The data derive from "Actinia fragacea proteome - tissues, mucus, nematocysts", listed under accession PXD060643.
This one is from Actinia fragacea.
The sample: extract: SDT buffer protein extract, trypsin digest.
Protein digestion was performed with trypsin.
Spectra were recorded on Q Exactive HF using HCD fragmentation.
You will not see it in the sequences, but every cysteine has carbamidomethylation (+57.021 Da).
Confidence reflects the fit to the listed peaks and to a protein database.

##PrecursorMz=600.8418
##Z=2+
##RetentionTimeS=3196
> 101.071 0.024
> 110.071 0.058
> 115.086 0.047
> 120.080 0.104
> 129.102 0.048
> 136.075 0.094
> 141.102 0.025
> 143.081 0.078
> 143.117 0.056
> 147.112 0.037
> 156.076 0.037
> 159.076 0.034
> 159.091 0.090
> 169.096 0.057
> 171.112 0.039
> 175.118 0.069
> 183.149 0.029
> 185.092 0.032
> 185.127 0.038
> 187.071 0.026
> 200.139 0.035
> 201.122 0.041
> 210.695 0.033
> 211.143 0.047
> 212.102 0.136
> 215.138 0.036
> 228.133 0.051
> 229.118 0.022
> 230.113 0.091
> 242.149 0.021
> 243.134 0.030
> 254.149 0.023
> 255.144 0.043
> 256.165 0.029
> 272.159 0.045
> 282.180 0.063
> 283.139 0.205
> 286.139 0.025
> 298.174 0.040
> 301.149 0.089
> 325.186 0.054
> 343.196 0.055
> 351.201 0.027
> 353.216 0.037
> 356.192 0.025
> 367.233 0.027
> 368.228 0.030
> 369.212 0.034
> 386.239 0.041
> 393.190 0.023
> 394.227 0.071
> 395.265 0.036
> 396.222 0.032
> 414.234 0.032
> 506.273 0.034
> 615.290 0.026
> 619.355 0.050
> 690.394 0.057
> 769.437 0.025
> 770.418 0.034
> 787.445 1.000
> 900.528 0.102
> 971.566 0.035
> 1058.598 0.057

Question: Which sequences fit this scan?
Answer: AASALPALIMSR [99%]

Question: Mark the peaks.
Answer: a2 (115.086); internal-PA-CO (141.102); b2 (143.081); internal-AS (159.076); internal-PA (169.096); y1 (175.118); internal-LP-CO (183.149); internal-AL (185.127); internal-LP (211.143); b3-H2O (212.102); b3 (230.113); internal-SAL-H2O (254.149); internal-SAL (272.159); internal-ALP (282.180); b4-H2O (283.139); b4 (301.149); internal-ASAL (343.196); internal-ALPA (353.216); internal-SALP (369.212); a5 (386.239); y3 (393.190); y7++ (394.227); internal-LPAL (395.265); b5-H2O (396.222); b5 (414.234); y4 (506.273); y5 (619.355); y6 (690.394); y7-H2O (769.437); y7-NH3 (770.418); y7 (787.445); y8 (900.528); y9 (971.566); y10 (1058.598)

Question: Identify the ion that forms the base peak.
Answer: That peak, m/z 787.445, is y7: the last 7 residues (PALIMSR), charge 1+.

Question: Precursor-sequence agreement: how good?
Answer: Since the calculated m/z is 600.8421, the error works out to -0.5 ppm.

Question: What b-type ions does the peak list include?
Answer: b2, b3, b4 and b5.

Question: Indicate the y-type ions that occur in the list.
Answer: y1, y3, y4, y5, y6, y7, y8, y9 and y10.